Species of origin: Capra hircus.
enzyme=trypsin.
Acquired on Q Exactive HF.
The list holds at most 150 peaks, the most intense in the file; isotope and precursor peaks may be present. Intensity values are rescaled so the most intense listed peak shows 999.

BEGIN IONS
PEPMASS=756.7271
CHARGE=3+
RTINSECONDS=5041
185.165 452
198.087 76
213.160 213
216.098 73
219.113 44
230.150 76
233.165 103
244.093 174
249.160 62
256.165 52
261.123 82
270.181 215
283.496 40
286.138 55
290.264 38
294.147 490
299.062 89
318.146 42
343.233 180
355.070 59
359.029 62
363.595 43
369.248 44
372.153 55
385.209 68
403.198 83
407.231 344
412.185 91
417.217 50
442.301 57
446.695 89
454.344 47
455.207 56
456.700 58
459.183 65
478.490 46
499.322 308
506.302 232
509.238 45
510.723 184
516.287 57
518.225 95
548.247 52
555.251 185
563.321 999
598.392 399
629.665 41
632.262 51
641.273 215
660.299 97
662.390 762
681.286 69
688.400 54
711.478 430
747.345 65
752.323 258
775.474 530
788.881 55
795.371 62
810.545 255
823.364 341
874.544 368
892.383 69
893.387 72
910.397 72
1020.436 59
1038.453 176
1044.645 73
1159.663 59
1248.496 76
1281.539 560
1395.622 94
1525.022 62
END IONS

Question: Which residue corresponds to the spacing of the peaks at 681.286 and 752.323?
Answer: Gap: 71.037 | Match: alanine (A) | Residue mass: 71.037

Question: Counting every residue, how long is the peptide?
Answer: 22 residues long.

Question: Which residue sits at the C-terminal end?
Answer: It is lysine (K).

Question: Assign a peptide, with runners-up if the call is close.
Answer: YPSFADAASQADGLVIVGVLM[+15.9949]K
Probability correct: 98%
Other possibilities: none in contention

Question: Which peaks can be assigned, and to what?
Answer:
294.147 → y2
407.231 → y3
506.302 → y4
563.321 → y5
662.390 → y6
775.474 → y7
874.544 → y8
1044.645 → y10
1159.663 → y11
261.123 → b2
681.286 → b6
752.323 → b7
823.364 → b8
910.397 → b9
1038.453 → b10
1281.539 → b13
230.150 → y2-CH4SO
343.233 → y3-CH4SO
442.301 → y4-CH4SO
499.322 → y5-CH4SO
598.392 → y6-CH4SO
711.478 → y7-CH4SO
810.545 → y8-CH4SO
548.247 → b5-H2O
892.383 → b9-H2O
1020.436 → b10-H2O
795.371 → a8
185.165 → internal LV-CO
198.087 → internal SQ-H2O
213.160 → internal LV
216.098 → internal SQ
219.113 → internal FA
244.093 → internal ADG
256.165 → internal VGV
270.181 → internal GLV
286.138 → internal DGL
369.248 → internal VIVG
372.153 → internal QADG
385.209 → internal DGLV
403.198 → internal PSFA
417.217 → internal GVLM[+15.9949]
518.225 → internal PSFAD
893.387 → b9-H2O 13C

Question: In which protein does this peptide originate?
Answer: Carbonic anhydrase (LOC102184245, A0A452DK46), residues 129 to 150; it is shared, with other genes numbering 4.

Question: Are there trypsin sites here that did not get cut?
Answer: None were missed.

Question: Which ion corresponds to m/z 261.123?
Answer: It is b2 at m/z 261.123: the first 2 residues (YP), charge 1+.